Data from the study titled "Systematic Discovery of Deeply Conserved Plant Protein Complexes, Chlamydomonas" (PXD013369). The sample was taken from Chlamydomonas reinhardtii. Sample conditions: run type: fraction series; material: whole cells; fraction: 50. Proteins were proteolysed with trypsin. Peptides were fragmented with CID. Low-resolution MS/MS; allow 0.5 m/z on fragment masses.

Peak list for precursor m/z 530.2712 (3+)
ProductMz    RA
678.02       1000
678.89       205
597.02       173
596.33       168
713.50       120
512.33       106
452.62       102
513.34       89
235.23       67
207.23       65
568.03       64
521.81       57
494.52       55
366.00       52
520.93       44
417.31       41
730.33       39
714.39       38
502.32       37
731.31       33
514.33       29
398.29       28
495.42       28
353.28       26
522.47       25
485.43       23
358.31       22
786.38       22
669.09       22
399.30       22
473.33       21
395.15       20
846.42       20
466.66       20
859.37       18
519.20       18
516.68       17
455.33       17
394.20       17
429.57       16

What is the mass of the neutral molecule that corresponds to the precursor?
Subtract 1.00728 from the m/z and multiply the result by 3: 1587.792 Da.

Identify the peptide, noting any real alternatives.
- YAYGFEKPSAIQSK: 99%

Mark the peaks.
207.23 = a2+ | 235.23 = b2+ | 366.00 = y7++ | 398.29 = b3+ | 452.62 = y12+++ | 455.33 = b4+ | 494.52 = y9++ | 522.47 = b9++ | 568.03 = y10++ | 596.33 = y11++ | 678.02 = y12++ | 730.33 = y7+ | 859.37 = b7+

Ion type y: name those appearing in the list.
y7, y9, y10, y11 and y12.